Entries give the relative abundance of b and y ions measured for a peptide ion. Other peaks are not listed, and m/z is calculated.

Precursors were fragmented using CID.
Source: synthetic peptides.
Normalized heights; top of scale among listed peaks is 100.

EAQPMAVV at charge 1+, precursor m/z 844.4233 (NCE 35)
(727.344) 100 = b7, (516.285) 36 = y5, (628.276) 27 = b6, (644.344) 5 = y6, (557.239) 3 = b5

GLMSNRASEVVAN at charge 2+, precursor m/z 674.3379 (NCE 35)
(608.311) 100 = b12++, (572.793) 53 = b11++, (1144.578) 39 = b11, (1045.510) 31 = b10, (1046.522) 19 = y10, (523.258) 18 = b10++
(946.441) 11 = b9, (523.765) 8 = y10++, (303.166) 7 = y3, (1215.615) 7 = b12, (204.098) 4 = y2, (402.235) 4 = y4
(730.366) 4 = b7, (817.398) 4 = b8, (618.309) 3 = y6, (645.827) 3 = y12++, (659.329) 3 = b6, (302.153) 2 = b3
(473.724) 2 = b9++, (531.277) 2 = y5, (589.285) 2 = y11++

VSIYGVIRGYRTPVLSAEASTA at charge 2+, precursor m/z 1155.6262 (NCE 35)
(981.544) 100 = b18++, (1422.722) 36 = y14, (888.530) 20 = b8, (1111.102) 18 = b21++, (945.552) 13 = b9, (1264.716) 13 = b11
(1046.536) 12 = y11, (1108.615) 11 = b10, (1017.063) 10 = b19++, (837.988) 9 = b15++, (917.023) 9 = b17++, (881.504) 8 = b16++
(1060.579) 8 = b20++, (1062.576) 8 = y20++, (1202.638) 8 = y12, (1365.701) 7 = y13, (924.502) 6 = y18++, (1561.885) 6 = b14
(846.457) 5 = y16++, (1674.969) 5 = b15, (781.446) 4 = b14++, (1106.092) 4 = y21++, (601.822) 3 = y12++, (732.429) 3 = b7
(895.992) 3 = y17++, (1006.034) 3 = y19++, (520.277) 2 = b5, (619.345) 2 = b6, (632.862) 2 = b11++, (749.368) 2 = y8
(789.915) 2 = y15++, (463.255) 1 = b4, (478.214) 1 = y5, (636.284) 1 = y7, (683.354) 1 = y13++, (1578.823) 1 = y15

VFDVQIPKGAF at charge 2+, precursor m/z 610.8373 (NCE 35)
(519.293) 100 = y5, (702.382) 63 = b6, (528.298) 56 = b10++, (760.435) 40 = y7, (632.377) 36 = y6, (974.531) 28 = y9
(362.171) 24 = b3, (589.298) 24 = b5, (1055.588) 20 = b10, (461.239) 17 = b4, (561.303) 15 = y10++, (859.504) 13 = y8
(247.144) 7 = b2, (799.435) 7 = b7, (492.779) 6 = b9++, (422.240) 4 = y4, (464.269) 4 = b8++, (927.530) 3 = b8
(294.145) 2 = y3, (380.721) 2 = y7++, (430.255) 2 = y8++, (487.769) 2 = y9++, (984.551) 2 = b9, (237.123) 1 = y2

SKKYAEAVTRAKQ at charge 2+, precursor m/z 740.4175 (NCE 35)
(667.383) 100 = b12++, (632.854) 26 = y11++, (973.543) 21 = y9, (1136.606) 20 = y10, (603.357) 17 = y5, (773.463) 13 = y7
(902.505) 11 = y8, (877.478) 9 = b8, (507.293) 7 = b4, (702.426) 7 = y6, (707.372) 6 = b6, (578.330) 5 = b5
(1205.664) 5 = b11, (696.902) 4 = y12++, (978.525) 4 = b9, (1134.627) 4 = b10, (344.229) 3 = b3, (489.766) 3 = b9++
(502.310) 3 = y4, (567.817) 3 = b10++, (778.409) 3 = b7, (1264.701) 3 = y11, (568.807) 2 = y10++, (275.171) 1 = y2
(346.208) 1 = y3, (1333.759) 1 = b12

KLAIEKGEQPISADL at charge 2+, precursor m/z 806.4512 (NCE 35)
(740.904) 100 = b14++, (997.568) 55 = b9, (683.445) 40 = b6, (615.335) 35 = y6, (604.356) 23 = b11++, (1207.704) 17 = b11
(869.509) 14 = b8, (647.872) 13 = b12++, (555.350) 9 = b5, (1186.595) 9 = y11, (1057.552) 8 = y10, (1370.716) 8 = y13
(426.307) 7 = b4, (743.393) 6 = y7, (1299.679) 5 = y12, (742.404) 4 = y14++, (1483.800) 4 = y14, (405.198) 3 = y4
(929.457) 3 = y9, (247.129) 2 = y2, (313.223) 2 = b3, (547.814) 2 = b10++, (685.862) 2 = y13++, (1094.620) 2 = b10
(499.287) 1 = b9++, (1294.737) 1 = b12

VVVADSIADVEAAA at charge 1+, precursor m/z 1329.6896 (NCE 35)
(1240.642) 100 = b13, (1169.605) 39 = b12, (969.525) 25 = b10, (1098.568) 19 = b11, (870.457) 11 = b9, (755.430) 5 = b8
(684.393) 4 = b7

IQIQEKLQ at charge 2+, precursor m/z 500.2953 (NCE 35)
(758.441) 100 = y6, (242.150) 49 = b2, (645.357) 34 = y5, (886.499) 23 = y7, (853.514) 22 = b7, (483.293) 18 = b4
(355.234) 14 = b3, (443.753) 14 = y7++, (517.298) 14 = y4, (612.335) 8 = b5, (388.255) 7 = y3, (379.724) 5 = y6++
(740.430) 5 = b6, (147.076) 3 = y1, (260.160) 3 = y2, (427.261) 3 = b7++, (370.719) 1 = b6++

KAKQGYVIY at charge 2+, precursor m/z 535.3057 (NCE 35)
(444.769) 100 = b8++, (775.446) 49 = b7, (435.740) 26 = y7++, (295.165) 25 = y2, (388.227) 18 = b7++, (888.530) 18 = b8
(676.378) 17 = b6, (513.314) 11 = b5, (941.509) 11 = y8, (182.081) 7 = y1, (456.293) 7 = b4, (328.234) 6 = b3
(870.472) 4 = y7, (200.139) 3 = b2, (394.234) 1 = y3, (471.258) 1 = y8++, (742.377) 1 = y6

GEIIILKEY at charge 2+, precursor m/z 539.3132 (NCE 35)
(552.303) 100 = y4, (665.387) 83 = y5, (439.219) 65 = y3, (778.471) 57 = y6, (896.545) 35 = b8, (300.155) 24 = b3
(182.081) 23 = y1, (389.739) 22 = y6++, (526.324) 21 = b5, (639.408) 19 = b6, (413.239) 15 = b4, (448.776) 12 = b8++
(510.802) 11 = y8++, (767.503) 11 = b7, (311.124) 8 = y2, (187.071) 6 = b2, (446.281) 4 = y7++, (891.555) 2 = y7

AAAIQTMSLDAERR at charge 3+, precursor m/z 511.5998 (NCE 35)
(695.859) 100 = y12++, (660.340) 60 = y11++, (603.798) 51 = y10++, (539.769) 14 = y9++, (455.261) 12 = b5, (489.245) 12 = y8++
(327.203) 11 = b4, (731.378) 9 = y13++, (214.119) 7 = b3, (531.300) 5 = y4, (687.349) 5 = b7, (175.119) 4 = y1
(266.154) 4 = y4++, (380.209) 4 = y6++, (423.725) 4 = y7++, (460.263) 3 = y3, (646.327) 3 = y5, (556.309) 2 = b6
(323.667) 1 = y5++, (331.220) 1 = y2, (679.840) 1 = b13++

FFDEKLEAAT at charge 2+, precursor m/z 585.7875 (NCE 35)
(876.431) 100 = y8, (526.258) 98 = b9++, (1051.510) 51 = b9, (512.253) 49 = y9++, (980.472) 39 = b8, (295.144) 37 = b2
(909.435) 32 = b7, (490.740) 26 = b8++, (539.214) 23 = b4, (761.404) 17 = y7, (410.171) 14 = b3, (632.361) 11 = y6
(780.393) 9 = b6, (667.309) 8 = b5, (191.103) 6 = y2, (455.221) 6 = b7++, (504.266) 6 = y5, (391.182) 4 = y4
(1023.499) 4 = y9, (262.140) 3 = y3, (438.719) 2 = y8++

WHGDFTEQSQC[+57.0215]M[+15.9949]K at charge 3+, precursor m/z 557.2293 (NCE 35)
(669.269) 100 = y5, (501.209) 82 = b8++, (437.180) 50 = b7++, (454.179) 50 = y3, (797.328) 50 = y6, (399.168) 48 = y6++
(582.237) 47 = y4, (873.353) 44 = b7, (762.288) 37 = b12++, (335.138) 26 = y5++, (608.755) 26 = b10++, (744.310) 26 = b6
(463.689) 16 = y7++, (688.770) 13 = b11++, (324.146) 11 = b2, (372.659) 11 = b6++, (1001.411) 10 = b8, (294.148) 8 = y2
(514.213) 8 = y8++, (643.262) 8 = b5, (742.301) 8 = y12++, (381.167) 6 = b3, (673.771) 6 = y11++, (926.371) 5 = y7
(291.622) 3 = y4++, (322.135) 3 = b5++, (496.194) 3 = b4, (1088.443) 3 = b9, (191.087) 2 = b3++, (645.260) 2 = y10++

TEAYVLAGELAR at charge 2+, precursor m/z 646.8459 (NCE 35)
(545.304) 100 = y5, (616.341) 86 = y6, (729.425) 74 = y7, (828.494) 38 = y8, (748.388) 36 = b7, (1062.594) 29 = y10
(564.266) 26 = b5, (805.409) 21 = b8, (596.322) 19 = y11++, (488.283) 17 = y4, (677.350) 17 = b6, (991.557) 17 = y9
(465.198) 14 = b4, (1047.536) 14 = b10, (231.098) 12 = b2, (302.135) 12 = b3, (531.801) 10 = y10++, (934.452) 10 = b9
(246.156) 7 = y2, (359.240) 7 = y3, (1118.573) 7 = b11, (496.282) 5 = y9++